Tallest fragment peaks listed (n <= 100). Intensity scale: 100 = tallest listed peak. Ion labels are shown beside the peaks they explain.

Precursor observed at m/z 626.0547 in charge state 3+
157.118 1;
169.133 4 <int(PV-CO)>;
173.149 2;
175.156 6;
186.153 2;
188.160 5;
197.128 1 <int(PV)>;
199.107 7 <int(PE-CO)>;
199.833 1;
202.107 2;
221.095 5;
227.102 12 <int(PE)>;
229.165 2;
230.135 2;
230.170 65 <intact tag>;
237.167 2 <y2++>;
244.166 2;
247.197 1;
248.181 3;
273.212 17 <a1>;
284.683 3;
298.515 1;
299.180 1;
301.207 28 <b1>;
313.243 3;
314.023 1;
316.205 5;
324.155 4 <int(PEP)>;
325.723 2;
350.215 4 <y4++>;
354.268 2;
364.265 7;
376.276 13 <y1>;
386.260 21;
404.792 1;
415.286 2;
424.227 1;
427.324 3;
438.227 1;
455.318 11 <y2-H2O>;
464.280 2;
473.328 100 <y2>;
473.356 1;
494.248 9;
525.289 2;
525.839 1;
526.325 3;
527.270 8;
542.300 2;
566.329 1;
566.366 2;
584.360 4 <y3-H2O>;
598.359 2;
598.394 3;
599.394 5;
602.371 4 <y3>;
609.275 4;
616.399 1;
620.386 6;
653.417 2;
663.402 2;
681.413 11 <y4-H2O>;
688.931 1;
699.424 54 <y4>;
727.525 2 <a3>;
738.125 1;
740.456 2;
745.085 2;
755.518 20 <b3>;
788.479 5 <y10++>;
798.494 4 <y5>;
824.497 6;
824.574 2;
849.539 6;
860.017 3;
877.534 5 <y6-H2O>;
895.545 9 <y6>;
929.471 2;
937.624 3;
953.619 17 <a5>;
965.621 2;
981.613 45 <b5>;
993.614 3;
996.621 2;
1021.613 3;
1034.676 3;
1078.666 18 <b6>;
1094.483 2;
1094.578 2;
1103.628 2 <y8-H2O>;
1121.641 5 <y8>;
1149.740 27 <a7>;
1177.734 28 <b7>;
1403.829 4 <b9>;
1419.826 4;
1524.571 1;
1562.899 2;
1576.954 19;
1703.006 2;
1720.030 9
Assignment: [TMT6plex]-APK[TMT6plex]PEPVPEPK[TMT6plex]
Assignment confidence: 99%
Molecular formula: C79[13C]12H149N16[15N]3O22; Precursor error: -0.8 ppm; Share of listed intensity explained: 70%; Bond coverage: 8 of 10; Protein: Serine/arginine repetitive matrix protein 1 (Srrm1, Q52KI8); Protein positions: 247-257; Precursor neutral mass: 1875.142 Da; Residues whose order the peaks leave open: P2-K3, P4-E5

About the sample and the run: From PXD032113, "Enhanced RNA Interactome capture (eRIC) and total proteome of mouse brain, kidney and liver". The material is from Mus musculus. Conditions of this sample: strain: C57BL/6J; genotype: wild type. Digest: trypsin. Instrument used: Orbitrap Fusion Lumos.